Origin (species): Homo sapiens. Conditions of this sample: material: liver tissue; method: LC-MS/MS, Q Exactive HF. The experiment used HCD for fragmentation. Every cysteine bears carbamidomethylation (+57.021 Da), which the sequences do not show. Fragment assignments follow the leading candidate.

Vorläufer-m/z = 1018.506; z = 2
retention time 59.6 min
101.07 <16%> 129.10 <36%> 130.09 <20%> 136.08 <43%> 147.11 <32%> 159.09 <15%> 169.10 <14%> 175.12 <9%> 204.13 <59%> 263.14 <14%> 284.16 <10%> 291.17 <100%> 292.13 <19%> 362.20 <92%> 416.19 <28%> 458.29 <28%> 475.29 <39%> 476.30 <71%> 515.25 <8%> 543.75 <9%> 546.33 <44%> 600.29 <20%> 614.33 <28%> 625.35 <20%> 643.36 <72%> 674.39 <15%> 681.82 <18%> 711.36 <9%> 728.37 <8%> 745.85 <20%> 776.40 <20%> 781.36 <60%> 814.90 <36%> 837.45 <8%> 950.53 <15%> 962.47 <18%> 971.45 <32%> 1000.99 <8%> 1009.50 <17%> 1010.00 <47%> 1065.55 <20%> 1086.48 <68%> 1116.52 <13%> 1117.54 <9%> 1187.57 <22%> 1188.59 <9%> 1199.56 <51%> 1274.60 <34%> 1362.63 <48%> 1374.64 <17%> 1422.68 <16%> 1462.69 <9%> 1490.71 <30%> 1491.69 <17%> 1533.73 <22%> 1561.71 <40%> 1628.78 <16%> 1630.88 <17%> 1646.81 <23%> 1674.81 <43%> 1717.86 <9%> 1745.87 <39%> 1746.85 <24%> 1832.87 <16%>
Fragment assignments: [(147.11, "y1+"), (204.13, "y2+"), (291.17, "y3+"), (362.20, "y4+"), (475.29, "y5+"), (546.33, "y6+"), (674.39, "y7+"), (837.45, "y8+"), (950.53, "y9+"), (1065.55, "y10+"), (1422.68, "y13+"), (416.19, "b4+"), (515.25, "b5+"), (614.33, "b6+"), (728.37, "b7+"), (971.45, "b9+"), (1086.48, "b10+"), (543.75, "b10++"), (1199.56, "b11+"), (600.29, "b11++"), (1362.63, "b12+"), (681.82, "b12++"), (1490.71, "b13+"), (745.85, "b13++"), (1561.71, "b14+"), (781.36, "b14++"), (1674.81, "b15+"), (1745.87, "b16+"), (1832.87, "b17+"), (129.10, "y1-H2O+"), (130.09, "y1-NH3+"), (1717.86, "y16-H2O+"), (1462.69, "a13+"), (1533.73, "a14+"), (1646.81, "a15+"), (1009.50, "precursor-H2O++"), (1010.00, "precursor-NH3++"), (292.13, "internal-YQ"), (101.07, "imm Q"), (136.08, "imm Y")]
Assignment: SRGDVVNQDDLYQALASGK
Conf.: 0.99
Other candidates: none in contention
Molecular formula: C85H138N26O32; Calculated mass: 2034.9970 Da; Bonds covered: 14 of 18; Protein's organism: Homo sapiens; Order not fixed by the main ion series: S1-D4, Q8-D9